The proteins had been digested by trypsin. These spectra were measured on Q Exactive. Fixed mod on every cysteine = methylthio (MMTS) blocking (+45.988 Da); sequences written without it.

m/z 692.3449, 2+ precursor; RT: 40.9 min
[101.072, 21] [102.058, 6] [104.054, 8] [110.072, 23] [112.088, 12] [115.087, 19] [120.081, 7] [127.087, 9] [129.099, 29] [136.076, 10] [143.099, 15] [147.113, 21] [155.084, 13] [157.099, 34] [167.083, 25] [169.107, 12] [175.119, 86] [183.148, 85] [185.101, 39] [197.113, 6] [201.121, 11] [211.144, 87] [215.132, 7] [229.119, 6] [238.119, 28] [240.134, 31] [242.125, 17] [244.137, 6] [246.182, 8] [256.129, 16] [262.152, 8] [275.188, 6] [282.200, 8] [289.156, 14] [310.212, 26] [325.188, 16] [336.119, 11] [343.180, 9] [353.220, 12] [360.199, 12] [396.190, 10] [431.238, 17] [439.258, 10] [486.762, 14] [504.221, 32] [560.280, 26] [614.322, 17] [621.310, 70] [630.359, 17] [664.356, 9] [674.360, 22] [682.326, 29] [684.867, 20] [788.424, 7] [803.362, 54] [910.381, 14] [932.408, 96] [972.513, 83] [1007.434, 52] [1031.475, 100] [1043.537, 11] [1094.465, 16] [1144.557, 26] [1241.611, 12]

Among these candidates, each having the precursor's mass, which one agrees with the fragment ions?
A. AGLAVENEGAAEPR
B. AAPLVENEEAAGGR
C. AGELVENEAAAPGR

B, namely AAPLVENEEAAGGR. Matched b and y ions stand at 1 for A, 12 for B and 1 for C.

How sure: 99%
Annotated peaks: 1031.475 [y10]; 932.408 [y9]; 175.119 [y1]; 621.310 [y12++]; 803.362 [y8]; 240.134 [b3]; 310.212 [internal PLV]; 1144.557 [y11]; 560.280 [y6]; 115.087 [a2]; 431.238 [y5]; 1241.611 [y12]; 112.088 [imm. R-NH3]; 353.220 [b4]; 360.199 [y4]; 439.258 [internal PLVE]